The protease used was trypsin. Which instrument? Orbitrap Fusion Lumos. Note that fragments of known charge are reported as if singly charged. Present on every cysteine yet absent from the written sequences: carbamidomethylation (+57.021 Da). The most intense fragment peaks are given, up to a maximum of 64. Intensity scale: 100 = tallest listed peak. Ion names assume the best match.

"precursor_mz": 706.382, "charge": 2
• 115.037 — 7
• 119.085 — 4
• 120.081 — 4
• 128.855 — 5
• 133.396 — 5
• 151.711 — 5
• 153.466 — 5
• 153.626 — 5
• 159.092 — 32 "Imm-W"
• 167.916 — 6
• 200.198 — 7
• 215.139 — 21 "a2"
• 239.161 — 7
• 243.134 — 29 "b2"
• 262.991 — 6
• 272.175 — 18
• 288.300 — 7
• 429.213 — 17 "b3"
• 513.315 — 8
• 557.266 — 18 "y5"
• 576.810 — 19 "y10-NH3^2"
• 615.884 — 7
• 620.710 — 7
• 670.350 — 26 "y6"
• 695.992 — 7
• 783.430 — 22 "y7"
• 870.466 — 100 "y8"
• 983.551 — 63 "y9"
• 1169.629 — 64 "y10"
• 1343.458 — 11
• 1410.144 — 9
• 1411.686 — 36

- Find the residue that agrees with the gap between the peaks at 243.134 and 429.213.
  The spacing comes out at 186.079. That corresponds to tryptophan (W), residue mass 186.079.

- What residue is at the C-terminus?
  Lysine (K)

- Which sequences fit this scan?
  LEWLSLLSDAEK[Label:13C(6)15N(2)], high

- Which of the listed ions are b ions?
  b2 and b3.